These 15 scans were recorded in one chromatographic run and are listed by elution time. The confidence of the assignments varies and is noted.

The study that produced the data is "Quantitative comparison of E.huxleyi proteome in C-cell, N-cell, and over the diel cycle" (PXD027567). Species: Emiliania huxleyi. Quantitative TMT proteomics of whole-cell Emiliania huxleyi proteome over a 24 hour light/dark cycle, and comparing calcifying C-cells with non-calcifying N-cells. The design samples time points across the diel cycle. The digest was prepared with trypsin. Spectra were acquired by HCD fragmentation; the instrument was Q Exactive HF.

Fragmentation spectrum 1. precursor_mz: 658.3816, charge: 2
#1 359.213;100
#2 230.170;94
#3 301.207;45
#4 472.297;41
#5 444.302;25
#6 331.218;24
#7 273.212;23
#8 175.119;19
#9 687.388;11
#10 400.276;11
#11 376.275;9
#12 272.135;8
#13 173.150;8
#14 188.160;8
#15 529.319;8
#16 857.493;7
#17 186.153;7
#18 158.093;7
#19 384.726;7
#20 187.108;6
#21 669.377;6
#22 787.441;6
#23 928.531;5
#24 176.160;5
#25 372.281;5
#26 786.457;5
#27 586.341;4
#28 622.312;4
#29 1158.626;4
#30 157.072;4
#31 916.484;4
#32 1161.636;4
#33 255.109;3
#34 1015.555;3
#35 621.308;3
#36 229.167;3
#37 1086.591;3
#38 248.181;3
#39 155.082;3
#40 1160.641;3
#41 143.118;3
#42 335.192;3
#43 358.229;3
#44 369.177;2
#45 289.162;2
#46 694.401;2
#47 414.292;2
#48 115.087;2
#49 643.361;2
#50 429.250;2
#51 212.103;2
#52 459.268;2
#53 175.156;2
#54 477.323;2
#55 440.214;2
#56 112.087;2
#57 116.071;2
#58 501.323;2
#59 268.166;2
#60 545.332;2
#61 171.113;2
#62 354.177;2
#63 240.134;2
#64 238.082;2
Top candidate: [+229.1629]-AVEGTVAAVNR
Confidence: 99%
Source protein: S1 motif domain-containing protein (EMIHUDRAFT_69198, R1B4C7)
Organism: Emiliania huxleyi
Matched peaks: 175.119 is y1, 289.162 is y2, 459.268 is y4, 787.441 is y8, 916.484 is y9, 1015.555 is y10, 301.207 is b1, 400.276 is b2, 529.319 is b3, 586.341 is b4, 687.388 is b5, 786.457 is b6, 857.493 is b7, 928.531 is b8, 158.093 is y1-NH3, 272.135 is y2-NH3, 669.377 is b5-H2O, 273.212 is a1, 372.281 is a2, 501.323 is a3, 112.087 is R-NH3 immonium, 230.170 is intact tag

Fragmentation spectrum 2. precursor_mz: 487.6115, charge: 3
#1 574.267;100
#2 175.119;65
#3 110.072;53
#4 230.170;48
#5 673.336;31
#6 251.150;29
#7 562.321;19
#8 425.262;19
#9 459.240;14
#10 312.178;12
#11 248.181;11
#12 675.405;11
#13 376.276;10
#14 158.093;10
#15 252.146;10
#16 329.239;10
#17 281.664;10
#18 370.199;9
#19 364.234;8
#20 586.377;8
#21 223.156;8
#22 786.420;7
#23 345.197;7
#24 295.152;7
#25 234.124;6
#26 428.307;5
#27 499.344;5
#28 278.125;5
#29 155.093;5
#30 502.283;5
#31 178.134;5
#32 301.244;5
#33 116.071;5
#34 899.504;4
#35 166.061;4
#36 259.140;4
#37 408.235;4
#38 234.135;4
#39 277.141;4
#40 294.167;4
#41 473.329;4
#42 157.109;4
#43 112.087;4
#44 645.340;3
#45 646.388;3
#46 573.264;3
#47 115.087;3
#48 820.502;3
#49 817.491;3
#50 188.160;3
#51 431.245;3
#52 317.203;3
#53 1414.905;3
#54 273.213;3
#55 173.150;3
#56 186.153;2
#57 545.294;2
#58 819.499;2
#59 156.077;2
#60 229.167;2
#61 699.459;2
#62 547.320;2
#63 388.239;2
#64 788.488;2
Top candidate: [+229.1629]-DNDVILHLHR
Confidence: 99%
Source protein: Ribulose bisphosphate carboxylase large chain (rbcL, Q4G3F4)
Organism: Emiliania huxleyi
Matched peaks: 175.119 is y1, 312.178 is y2, 425.262 is y3, 562.321 is y4, 281.664 is y4 2+, 675.405 is y5, 788.488 is y6, 345.197 is b1, 459.240 is b2, 574.267 is b3, 673.336 is b4, 786.420 is b5, 899.504 is b6, 157.109 is y1-H2O, 158.093 is y1-NH3, 294.167 is y2-H2O, 295.152 is y2-NH3, 408.235 is y3-NH3, 545.294 is y4-NH3, 317.203 is a1, 431.245 is a2, 645.340 is a4, 223.156 is int(LH-CO), 251.150 is int(LH), 364.234 is int(ILH), 110.072 is H immonium, 112.087 is R-NH3 immonium, 230.170 is intact tag

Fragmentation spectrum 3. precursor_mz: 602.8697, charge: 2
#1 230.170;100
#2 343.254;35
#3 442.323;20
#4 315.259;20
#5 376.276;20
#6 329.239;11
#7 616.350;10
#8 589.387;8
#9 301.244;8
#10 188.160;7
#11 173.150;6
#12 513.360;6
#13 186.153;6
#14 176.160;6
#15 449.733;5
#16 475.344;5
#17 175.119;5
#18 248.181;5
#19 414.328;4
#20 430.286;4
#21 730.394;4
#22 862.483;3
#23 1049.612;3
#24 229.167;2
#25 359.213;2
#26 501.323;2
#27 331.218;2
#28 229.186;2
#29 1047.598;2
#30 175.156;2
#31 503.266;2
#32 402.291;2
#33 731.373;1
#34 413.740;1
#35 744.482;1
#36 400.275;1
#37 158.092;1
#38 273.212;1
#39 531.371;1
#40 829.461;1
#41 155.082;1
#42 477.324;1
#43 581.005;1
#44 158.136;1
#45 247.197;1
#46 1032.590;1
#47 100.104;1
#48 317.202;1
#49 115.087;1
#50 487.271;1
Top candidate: [+229.1629]-ISADNVK[+229.1629]
Confidence: 80%
Alternatives: [+229.1629]-LSADNVK[+229.1629] (20%)
Matched peaks (best match): 376.276 is y1, 475.344 is y2, 589.387 is y3, 862.483 is y6, 343.254 is b1, 430.286 is b2, 501.323 is b3, 616.350 is b4, 730.394 is b5, 829.461 is b6, 315.259 is a1, 402.291 is a2, 230.170 is intact tag

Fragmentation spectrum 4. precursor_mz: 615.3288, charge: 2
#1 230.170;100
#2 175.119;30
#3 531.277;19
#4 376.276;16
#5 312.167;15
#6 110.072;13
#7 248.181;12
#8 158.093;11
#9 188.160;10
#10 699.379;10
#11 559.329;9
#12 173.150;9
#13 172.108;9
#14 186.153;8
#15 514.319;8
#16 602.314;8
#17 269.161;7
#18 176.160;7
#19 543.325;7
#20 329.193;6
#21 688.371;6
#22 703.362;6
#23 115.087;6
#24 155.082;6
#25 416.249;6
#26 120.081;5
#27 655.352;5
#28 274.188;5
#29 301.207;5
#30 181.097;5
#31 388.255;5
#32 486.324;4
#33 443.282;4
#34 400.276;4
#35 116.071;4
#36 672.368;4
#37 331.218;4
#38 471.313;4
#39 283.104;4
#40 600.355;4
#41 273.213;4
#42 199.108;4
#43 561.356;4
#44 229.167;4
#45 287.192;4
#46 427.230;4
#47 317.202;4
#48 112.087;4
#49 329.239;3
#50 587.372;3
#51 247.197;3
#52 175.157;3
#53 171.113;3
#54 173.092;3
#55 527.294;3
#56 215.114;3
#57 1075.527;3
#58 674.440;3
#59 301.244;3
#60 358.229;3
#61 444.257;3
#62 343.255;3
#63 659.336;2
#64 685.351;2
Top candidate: [+229.1629]-WDATPTPGR
Confidence: 99%
Matched peaks: 175.119 is y1, 329.193 is y3, 527.294 is y5, 699.379 is y7, 416.249 is b1, 531.277 is b2, 602.314 is b3, 703.362 is b4, 158.093 is y1-NH3, 215.114 is y2-NH3, 312.167 is y3-NH3, 685.351 is b4-H2O, 388.255 is a1, 112.087 is R-NH3 immonium, 230.170 is intact tag

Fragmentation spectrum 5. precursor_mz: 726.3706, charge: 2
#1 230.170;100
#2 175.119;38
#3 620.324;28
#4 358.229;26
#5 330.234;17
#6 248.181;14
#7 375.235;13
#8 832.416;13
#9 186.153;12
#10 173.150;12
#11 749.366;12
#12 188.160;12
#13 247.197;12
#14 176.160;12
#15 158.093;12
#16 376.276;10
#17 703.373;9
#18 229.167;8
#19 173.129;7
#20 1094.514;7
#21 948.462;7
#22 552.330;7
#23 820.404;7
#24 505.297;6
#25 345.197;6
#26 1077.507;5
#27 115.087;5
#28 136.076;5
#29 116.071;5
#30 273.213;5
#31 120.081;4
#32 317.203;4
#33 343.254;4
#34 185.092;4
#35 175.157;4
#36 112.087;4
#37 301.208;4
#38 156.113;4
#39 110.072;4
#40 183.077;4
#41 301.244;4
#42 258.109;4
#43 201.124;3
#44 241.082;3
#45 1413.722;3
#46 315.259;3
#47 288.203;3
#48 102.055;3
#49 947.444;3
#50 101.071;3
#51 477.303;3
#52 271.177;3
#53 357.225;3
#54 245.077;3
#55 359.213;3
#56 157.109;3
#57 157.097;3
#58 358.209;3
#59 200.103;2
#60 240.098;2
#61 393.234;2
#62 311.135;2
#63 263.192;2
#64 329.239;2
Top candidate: [+229.1629]-QFDEAQESLR
Confidence: 99%
Matched peaks: 175.119 is y1, 288.203 is y2, 375.235 is y3, 703.373 is y6, 832.416 is y7, 947.444 is y8, 1094.514 is y9, 358.229 is b1, 505.297 is b2, 620.324 is b3, 749.366 is b4, 820.404 is b5, 948.462 is b6, 1077.507 is b7, 157.109 is y1-H2O, 158.093 is y1-NH3, 271.177 is y2-NH3, 357.225 is y3-H2O, 358.209 is y3-NH3, 330.234 is a1, 477.303 is a2, 173.129 is int(SL-CO), 200.103 is int(AQ), 201.124 is int(SL), 240.098 is int(QE-H2O), 245.077 is int(DE), 258.109 is int(QE), 101.071 is Q immonium, 102.055 is E immonium, 112.087 is R-NH3 immonium, 120.081 is F immonium, 230.170 is intact tag

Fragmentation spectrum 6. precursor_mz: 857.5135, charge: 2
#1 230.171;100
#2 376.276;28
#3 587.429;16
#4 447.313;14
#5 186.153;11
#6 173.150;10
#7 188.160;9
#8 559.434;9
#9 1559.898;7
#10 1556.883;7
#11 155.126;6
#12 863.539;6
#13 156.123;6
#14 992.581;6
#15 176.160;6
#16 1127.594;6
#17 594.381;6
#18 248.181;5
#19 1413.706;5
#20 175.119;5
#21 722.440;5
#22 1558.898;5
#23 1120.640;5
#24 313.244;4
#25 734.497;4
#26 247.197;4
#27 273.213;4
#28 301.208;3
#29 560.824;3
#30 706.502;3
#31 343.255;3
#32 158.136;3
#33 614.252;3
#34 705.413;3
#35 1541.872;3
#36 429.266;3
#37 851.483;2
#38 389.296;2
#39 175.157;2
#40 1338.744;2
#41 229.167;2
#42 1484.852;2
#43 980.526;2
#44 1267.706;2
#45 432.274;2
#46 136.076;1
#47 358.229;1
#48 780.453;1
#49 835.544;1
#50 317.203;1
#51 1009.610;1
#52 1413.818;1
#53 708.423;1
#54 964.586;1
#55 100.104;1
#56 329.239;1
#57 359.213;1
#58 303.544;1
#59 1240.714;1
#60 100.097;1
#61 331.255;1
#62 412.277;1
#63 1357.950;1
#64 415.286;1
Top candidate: [+229.1629]-K[+229.1629]FEEQFAK[+229.1629]
Confidence: 99%
Matched peaks: 376.276 is y1, 447.313 is y2, 594.381 is y3, 722.440 is y4, 851.483 is y5, 980.526 is y6, 1127.594 is y7, 587.429 is b1, 734.497 is b2, 863.539 is b3, 992.581 is b4, 1120.640 is b5, 560.824 is b5 2+, 1267.706 is b6, 1338.744 is b7, 705.413 is y4-NH3, 559.434 is a1, 706.502 is a2, 835.544 is a3, 964.586 is a4, 230.171 is intact tag

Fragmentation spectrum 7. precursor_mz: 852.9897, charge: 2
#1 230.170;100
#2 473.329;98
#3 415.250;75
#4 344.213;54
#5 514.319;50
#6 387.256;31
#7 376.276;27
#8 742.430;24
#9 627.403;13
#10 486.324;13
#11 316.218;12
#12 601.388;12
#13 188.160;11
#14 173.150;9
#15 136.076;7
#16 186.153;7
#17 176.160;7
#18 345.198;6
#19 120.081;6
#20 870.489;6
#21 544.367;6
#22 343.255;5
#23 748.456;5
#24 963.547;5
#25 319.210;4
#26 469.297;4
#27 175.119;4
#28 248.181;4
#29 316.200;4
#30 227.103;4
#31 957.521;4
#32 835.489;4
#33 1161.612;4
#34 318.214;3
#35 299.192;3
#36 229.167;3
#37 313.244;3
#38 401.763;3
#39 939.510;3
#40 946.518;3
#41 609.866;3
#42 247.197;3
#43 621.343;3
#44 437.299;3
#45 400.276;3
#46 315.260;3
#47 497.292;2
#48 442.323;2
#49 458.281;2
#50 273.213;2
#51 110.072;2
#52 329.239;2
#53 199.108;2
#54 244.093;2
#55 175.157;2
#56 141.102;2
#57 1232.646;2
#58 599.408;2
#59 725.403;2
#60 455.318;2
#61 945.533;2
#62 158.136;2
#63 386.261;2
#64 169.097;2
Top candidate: [+229.1629]-NAVIDQSFGAPK[+229.1629]
Confidence: 99%
Source protein: Heat shock protein 60 (EMIHUDRAFT_459873, R1D6F2)
Organism: Emiliania huxleyi
Matched peaks: 376.276 is y1, 473.329 is y2, 544.367 is y3, 601.388 is y4, 748.456 is y5, 835.489 is y6, 963.547 is y7, 344.213 is b1, 415.250 is b2, 514.319 is b3, 627.403 is b4, 742.430 is b5, 870.489 is b6, 957.521 is b7, 1161.612 is b9, 1232.646 is b10, 455.318 is y2-H2O, 945.533 is y7-H2O, 946.518 is y7-NH3, 497.292 is b3-NH3, 725.403 is b5-NH3, 939.510 is b7-H2O, 316.218 is a1, 387.256 is a2, 486.324 is a3, 599.408 is a4, 141.102 is int(AP-CO), 169.097 is int(AP), 244.093 is int(DQ), 120.081 is F immonium, 230.170 is intact tag

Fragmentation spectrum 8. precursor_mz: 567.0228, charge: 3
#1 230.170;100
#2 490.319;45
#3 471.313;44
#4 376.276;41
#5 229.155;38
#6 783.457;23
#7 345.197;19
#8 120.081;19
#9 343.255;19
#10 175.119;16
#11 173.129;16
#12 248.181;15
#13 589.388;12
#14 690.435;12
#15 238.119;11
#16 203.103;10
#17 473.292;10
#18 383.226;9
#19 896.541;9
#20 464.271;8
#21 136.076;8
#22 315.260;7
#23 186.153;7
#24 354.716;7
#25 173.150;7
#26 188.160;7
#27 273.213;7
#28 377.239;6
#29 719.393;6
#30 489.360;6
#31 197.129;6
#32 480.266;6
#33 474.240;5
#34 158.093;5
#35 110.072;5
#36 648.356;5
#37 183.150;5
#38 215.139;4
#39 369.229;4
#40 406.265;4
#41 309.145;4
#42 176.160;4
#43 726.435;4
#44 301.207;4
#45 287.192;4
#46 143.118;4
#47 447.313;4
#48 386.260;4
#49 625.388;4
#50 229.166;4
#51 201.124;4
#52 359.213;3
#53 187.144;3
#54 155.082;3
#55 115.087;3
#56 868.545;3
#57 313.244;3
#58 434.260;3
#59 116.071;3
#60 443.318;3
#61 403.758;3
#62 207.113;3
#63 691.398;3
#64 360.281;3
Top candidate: [+229.1629]-LQPGTGIITVNK[+229.1629]
Confidence: 99%
Source protein: Small ribosomal subunit protein uS9c (rps9, Q4G346)
Organism: Emiliania huxleyi
Matched peaks: 376.276 is y1, 490.319 is y2, 589.388 is y3, 690.435 is y4, 343.255 is b1, 471.313 is b2, 625.388 is b4, 726.435 is b5, 783.457 is b6, 896.541 is b7, 473.292 is y2-NH3, 315.260 is a1, 443.318 is a2, 868.545 is a7, 230.170 is intact tag

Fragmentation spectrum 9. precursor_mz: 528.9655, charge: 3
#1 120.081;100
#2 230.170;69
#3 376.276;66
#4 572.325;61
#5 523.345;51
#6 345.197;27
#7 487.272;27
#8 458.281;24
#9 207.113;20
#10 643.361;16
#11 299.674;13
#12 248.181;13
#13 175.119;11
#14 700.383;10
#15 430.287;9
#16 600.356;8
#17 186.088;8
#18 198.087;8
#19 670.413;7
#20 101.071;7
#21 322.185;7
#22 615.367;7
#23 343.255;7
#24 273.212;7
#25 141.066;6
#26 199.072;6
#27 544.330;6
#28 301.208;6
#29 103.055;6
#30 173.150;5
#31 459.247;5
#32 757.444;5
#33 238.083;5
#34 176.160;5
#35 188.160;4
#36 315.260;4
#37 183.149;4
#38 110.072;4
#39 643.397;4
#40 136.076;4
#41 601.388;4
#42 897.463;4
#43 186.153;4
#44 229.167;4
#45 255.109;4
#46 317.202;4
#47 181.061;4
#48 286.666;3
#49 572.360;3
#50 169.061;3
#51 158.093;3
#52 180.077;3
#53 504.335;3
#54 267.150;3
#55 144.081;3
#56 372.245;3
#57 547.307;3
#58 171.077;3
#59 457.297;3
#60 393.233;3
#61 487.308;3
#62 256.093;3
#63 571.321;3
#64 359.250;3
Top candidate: [+229.1629]-DLNAGQSFFK[+229.1629]
Confidence: 99%
Source protein: V-type proton ATPase subunit a (ATPVa, R1E918)
Organism: Emiliania huxleyi
Matched peaks: 376.276 is y1, 523.345 is y2, 670.413 is y3, 757.444 is y4, 345.197 is b1, 458.281 is b2, 572.325 is b3, 643.361 is b4, 700.383 is b5, 359.250 is y1-NH3, 897.463 is b7-H2O, 317.202 is a1, 430.287 is a2, 544.330 is a3, 615.367 is a4, 158.093 is int(NA-CO), 186.088 is int(NA), 101.071 is Q immonium, 120.081 is F immonium, 230.170 is intact tag

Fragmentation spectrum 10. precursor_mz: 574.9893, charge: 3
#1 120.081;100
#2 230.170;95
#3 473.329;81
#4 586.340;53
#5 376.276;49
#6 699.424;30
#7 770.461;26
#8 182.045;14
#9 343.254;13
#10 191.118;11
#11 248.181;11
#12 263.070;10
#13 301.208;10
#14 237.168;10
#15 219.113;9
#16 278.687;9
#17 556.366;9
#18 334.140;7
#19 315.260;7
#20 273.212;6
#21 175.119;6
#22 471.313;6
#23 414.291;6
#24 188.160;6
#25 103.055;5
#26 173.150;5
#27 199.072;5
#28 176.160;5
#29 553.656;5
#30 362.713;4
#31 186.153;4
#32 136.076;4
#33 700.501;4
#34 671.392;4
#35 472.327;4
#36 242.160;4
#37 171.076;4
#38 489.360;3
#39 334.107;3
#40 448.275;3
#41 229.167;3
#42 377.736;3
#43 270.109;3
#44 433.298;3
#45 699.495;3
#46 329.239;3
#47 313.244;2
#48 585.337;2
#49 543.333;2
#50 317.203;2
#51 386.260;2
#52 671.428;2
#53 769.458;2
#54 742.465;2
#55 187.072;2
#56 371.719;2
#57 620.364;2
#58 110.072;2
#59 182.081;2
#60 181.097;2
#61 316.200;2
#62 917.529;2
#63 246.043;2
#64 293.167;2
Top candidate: [+229.1629]-LAGDLAFADM[+15.9949]PK[+229.1629]
Confidence: 99%
Matched peaks: 376.276 is y1, 473.329 is y2, 237.168 is y2 2+, 620.364 is y3, 343.254 is b1, 414.291 is b2, 471.313 is b3, 586.340 is b4, 699.424 is b5, 770.461 is b6, 917.529 is b7, 556.366 is y3-CH4SO, 671.392 is y4-CH4SO, 315.260 is a1, 671.428 is a5, 742.465 is a6, 553.656 is precursor-CH4SO 3+, 187.072 is int(AD), 191.118 is int(AF-CO), 219.113 is int(AF), 263.070 is int(DM[+15.9949]), 334.107 is int(ADM[+15.9949]), 334.140 is int(FAD), 120.081 is F immonium, 230.170 is intact tag

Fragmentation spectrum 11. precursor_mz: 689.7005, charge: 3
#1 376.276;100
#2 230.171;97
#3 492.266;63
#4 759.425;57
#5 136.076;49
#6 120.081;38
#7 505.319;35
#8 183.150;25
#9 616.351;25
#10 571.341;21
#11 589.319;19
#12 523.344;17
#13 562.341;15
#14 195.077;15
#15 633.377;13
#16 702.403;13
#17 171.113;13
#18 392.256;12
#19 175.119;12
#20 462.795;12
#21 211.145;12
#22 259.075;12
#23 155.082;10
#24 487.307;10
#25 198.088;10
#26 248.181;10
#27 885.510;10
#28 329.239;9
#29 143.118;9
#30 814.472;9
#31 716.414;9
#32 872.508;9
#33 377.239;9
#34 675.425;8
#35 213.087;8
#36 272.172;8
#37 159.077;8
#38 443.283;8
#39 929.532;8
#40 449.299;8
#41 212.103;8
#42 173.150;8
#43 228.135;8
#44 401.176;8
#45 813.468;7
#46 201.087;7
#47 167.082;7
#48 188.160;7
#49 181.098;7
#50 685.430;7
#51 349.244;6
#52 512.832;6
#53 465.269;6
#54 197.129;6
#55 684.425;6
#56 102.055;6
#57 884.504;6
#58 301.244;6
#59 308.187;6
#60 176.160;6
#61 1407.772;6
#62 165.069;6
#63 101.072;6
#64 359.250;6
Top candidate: [+229.1629]-FDPLGIGASAEM[+15.9949]QEK[+229.1629]
Confidence: 99%
Matched peaks: 376.276 is y1, 505.319 is y2, 633.377 is y3, 377.239 is b1, 492.266 is b2, 589.319 is b3, 702.403 is b4, 759.425 is b5, 872.508 is b6, 929.532 is b7, 359.250 is y1-NH3, 487.307 is y2-H2O, 616.351 is y3-NH3, 308.187 is y3-H2O 2+, 716.414 is y4-CH4SO, 349.244 is a1, 143.118 is int(LG-CO), 159.077 is int(AS), 171.113 is int(LG), 183.150 is int(PL-CO), 201.087 is int(AE), 211.145 is int(PL), 213.087 is int(DP), 228.135 is int(GIG), 101.072 is Q immonium, 102.055 is E immonium, 120.081 is F immonium, 230.171 is intact tag

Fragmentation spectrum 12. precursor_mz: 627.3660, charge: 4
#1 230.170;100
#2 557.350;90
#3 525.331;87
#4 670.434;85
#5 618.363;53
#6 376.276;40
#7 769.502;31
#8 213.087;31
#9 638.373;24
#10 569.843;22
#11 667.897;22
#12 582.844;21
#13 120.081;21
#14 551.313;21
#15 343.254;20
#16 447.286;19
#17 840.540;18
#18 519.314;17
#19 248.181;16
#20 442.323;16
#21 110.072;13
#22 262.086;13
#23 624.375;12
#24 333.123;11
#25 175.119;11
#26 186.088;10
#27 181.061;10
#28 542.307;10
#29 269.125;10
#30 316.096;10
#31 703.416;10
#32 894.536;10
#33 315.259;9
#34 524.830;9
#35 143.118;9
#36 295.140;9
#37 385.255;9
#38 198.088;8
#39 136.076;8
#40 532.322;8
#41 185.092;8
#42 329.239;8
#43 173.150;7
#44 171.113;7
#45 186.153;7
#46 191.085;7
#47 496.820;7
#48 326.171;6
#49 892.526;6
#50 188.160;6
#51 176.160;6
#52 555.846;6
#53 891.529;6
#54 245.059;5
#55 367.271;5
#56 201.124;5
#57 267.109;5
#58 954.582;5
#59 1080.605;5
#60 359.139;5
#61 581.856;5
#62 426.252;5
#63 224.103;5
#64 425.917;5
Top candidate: [+229.1629]-LVDLVANM[+15.9949]AVADGVC[+57.0215]K[+229.1629]K[+229.1629]
Confidence: 99%
Source protein: Glyceraldehyde 3-phosphate dehydrogenase NAD(P) binding domain-containing protein (EMIHUDRAFT_421124, R1F431)
Organism: Emiliania huxleyi
Matched peaks: 376.276 is y1, 367.271 is y2 2+, 447.286 is y3 2+, 496.820 is y4 2+, 525.331 is y5 2+, 582.844 is y6 2+, 618.363 is y7 2+, 667.897 is y8 2+, 703.416 is y9 2+, 343.254 is b1, 442.323 is b2, 557.350 is b3, 670.434 is b4, 769.502 is b5, 840.540 is b6, 954.582 is b7, 315.259 is a1, 143.118 is int(VA-CO), 171.113 is int(VA), 186.088 is int(AN), 262.086 is int(NM[+15.9949]), 333.123 is int(ANM[+15.9949]), 230.170 is intact tag

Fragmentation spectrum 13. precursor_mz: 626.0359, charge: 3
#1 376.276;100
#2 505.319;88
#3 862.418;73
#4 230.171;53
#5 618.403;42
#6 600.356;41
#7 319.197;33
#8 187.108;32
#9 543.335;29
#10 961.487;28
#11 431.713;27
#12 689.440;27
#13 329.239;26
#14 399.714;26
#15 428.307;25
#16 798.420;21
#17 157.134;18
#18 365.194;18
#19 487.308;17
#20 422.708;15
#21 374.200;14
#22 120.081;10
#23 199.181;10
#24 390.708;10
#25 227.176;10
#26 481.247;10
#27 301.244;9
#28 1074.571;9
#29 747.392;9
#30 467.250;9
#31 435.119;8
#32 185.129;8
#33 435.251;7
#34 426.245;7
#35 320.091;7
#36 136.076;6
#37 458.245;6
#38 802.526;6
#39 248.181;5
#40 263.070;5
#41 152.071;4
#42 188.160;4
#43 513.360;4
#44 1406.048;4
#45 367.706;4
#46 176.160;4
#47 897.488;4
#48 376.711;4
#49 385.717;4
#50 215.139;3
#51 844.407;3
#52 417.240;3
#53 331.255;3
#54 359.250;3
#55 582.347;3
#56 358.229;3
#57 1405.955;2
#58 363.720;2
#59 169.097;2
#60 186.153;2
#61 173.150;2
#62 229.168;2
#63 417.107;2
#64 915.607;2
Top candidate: [+229.1629]-VVDGM[+15.9949]DVLLAIEK[+229.1629]
Confidence: 99%
Matched peaks: 376.276 is y1, 505.319 is y2, 618.403 is y3, 689.440 is y4, 802.526 is y5, 915.607 is y6, 329.239 is b1, 428.307 is b2, 543.335 is b3, 600.356 is b4, 747.392 is b5, 862.418 is b6, 961.487 is b7, 1074.571 is b8, 359.250 is y1-NH3, 487.308 is y2-H2O, 582.347 is b4-H2O, 798.420 is b6-CH4SO, 844.407 is b6-H2O, 897.488 is b7-CH4SO, 301.244 is a1, 157.134 is int(LA-CO), 185.129 is int(LA), 199.181 is int(LL-CO), 227.176 is int(LL), 263.070 is int(M[+15.9949]D), 320.091 is int(DGM[+15.9949]), 435.119 is int(DGM[+15.9949]D), 230.171 is intact tag

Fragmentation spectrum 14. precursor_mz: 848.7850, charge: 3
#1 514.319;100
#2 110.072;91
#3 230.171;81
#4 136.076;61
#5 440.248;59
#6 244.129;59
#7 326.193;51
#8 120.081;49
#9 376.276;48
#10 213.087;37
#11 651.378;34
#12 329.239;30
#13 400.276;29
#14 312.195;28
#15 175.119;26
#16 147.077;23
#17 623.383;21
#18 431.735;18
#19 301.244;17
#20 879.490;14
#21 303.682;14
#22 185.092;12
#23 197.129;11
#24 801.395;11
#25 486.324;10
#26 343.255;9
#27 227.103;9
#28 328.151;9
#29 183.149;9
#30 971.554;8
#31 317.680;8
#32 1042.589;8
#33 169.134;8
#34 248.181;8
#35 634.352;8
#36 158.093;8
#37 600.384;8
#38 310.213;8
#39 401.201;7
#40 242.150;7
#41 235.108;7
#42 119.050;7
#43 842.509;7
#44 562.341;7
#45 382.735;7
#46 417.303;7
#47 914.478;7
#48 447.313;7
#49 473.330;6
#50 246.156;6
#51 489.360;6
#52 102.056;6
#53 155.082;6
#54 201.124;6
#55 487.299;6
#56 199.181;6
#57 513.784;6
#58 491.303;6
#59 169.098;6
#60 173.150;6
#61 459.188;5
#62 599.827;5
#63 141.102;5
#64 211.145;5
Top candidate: [+229.1629]-VANHIDFPDYTAEELLQIAR
Confidence: 99%
Source protein: CbbX (cbbx, Q4G379)
Organism: Emiliania huxleyi
Matched peaks: 175.119 is y1, 246.156 is y2, 487.299 is y4, 600.384 is y5, 842.509 is y7, 971.554 is y8, 1042.589 is y9, 329.239 is b1, 400.276 is b2, 514.319 is b3, 651.378 is b4, 326.193 is b4 2+, 382.735 is b5 2+, 879.490 is b6, 440.248 is b6 2+, 513.784 is b7 2+, 158.093 is y1-NH3, 634.352 is b4-NH3, 317.680 is b4-NH3 2+, 431.735 is b6-NH3 2+, 301.244 is a1, 486.324 is a3, 623.383 is a4, 185.092 is int(PD-CO), 213.087 is int(PD), 242.150 is int(LQ), 102.056 is E immonium, 110.072 is H immonium, 120.081 is F immonium, 136.076 is Y immonium, 230.171 is intact tag

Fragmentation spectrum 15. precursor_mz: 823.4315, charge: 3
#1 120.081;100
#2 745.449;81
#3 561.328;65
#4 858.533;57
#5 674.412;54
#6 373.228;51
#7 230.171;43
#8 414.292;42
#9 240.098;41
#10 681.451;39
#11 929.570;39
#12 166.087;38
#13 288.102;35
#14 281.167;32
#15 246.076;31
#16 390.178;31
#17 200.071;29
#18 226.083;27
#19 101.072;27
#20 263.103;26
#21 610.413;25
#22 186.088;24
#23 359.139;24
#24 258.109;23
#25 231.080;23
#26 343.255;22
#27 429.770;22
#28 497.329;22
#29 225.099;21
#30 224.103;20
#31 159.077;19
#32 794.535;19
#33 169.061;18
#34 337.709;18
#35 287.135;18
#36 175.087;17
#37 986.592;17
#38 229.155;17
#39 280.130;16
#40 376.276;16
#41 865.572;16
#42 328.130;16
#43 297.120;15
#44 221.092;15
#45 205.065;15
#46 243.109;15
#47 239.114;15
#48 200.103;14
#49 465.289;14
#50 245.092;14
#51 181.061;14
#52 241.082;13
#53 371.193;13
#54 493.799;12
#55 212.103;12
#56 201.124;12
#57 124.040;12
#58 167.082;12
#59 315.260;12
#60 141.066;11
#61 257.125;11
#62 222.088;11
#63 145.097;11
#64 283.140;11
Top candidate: [+229.1629]-LAM[+15.9949]LAIAGM[+15.9949]TAQELVTGQQNF
Confidence: 99%
Matched peaks: 166.087 is y1, 280.130 is y2, 343.255 is b1, 414.292 is b2, 561.328 is b3, 674.412 is b4, 745.449 is b5, 858.533 is b6, 929.570 is b7, 986.592 is b8, 263.103 is y2-NH3, 390.178 is y3-H2O, 497.329 is b3-CH4SO, 610.413 is b4-CH4SO, 681.451 is b5-CH4SO, 794.535 is b6-CH4SO, 865.572 is b7-CH4SO, 315.260 is a1, 287.135 is int(TGQ), 371.193 is int(QEL), 101.072 is Q immonium, 120.081 is F immonium, 230.171 is intact tag